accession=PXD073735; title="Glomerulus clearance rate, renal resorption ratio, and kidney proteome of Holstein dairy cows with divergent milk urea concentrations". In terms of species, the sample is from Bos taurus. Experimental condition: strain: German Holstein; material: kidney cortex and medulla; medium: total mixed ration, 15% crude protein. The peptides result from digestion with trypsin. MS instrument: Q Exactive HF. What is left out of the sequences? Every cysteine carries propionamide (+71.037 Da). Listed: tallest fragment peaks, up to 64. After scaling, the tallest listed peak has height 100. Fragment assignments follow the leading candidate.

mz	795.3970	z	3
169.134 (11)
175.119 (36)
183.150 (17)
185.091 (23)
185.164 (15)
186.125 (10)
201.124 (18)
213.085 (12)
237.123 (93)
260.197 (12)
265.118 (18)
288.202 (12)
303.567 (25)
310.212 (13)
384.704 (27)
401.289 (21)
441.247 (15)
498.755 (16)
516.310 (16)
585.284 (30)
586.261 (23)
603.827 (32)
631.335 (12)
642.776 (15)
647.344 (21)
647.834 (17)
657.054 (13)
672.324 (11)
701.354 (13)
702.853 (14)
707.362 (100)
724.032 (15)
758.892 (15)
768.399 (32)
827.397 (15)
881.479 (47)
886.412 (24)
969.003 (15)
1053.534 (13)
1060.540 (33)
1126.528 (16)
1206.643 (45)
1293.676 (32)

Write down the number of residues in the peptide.
It contains 21 residues.

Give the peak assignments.
ion	m/z
y1	175.119
y2	288.202
y3	401.289
y4	516.310
y5	631.335
y6	768.399
y6^2	384.704
y7	881.479
y7^2	441.247
y8^2	498.755
y10	1206.643
y10^2	603.827
y11	1293.676
y11^2	647.344
y19^2	1060.540
y19^3	707.362
b2	265.118
y12-NH3^2	702.853
a2	237.123
internal PS	185.091
internal PSCGGL	586.261

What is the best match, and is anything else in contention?
TYPSCGGLLQSPIDLHDDILR
Confidence: 90%